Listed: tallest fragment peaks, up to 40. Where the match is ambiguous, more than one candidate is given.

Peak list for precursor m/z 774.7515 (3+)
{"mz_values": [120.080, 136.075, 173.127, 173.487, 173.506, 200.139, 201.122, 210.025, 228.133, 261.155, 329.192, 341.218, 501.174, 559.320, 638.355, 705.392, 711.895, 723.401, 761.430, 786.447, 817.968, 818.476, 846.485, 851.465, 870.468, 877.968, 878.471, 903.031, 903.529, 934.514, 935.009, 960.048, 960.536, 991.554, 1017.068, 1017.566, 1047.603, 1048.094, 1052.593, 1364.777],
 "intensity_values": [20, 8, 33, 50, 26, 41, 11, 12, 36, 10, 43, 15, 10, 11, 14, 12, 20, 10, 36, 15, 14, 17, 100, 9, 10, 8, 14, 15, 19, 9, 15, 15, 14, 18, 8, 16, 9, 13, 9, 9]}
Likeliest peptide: MSANNLGIVFGPTLLRPPDGPR, probability 90%
Chemical formula: C103H168N30O29S
Mass error: +0.5 ppm
Intensity explained: 46%
Bond coverage: 10 of 21
Marked peaks: 120.080 (immonium F); 329.192 (y3); 501.174 (b5-17); 638.355 (y12^2); 711.895 (y13^2); 761.430 (y14^2); 817.968 (y15^2); 818.476 (y15^2 isotope); 846.485 (y16^2); 903.031 (y17^2); 903.529 (y17^2 isotope); 960.048 (y18^2); 1017.068 (y19^2); 1017.566 (y19^2 isotope); 1052.593 (y20^2)

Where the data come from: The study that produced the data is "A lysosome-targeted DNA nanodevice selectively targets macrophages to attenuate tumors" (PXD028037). Sample: Mus musculus. Proteolysis: trypsin. Acquisition details: instrument Orbitrap Fusion Lumos, fragmentation HCD.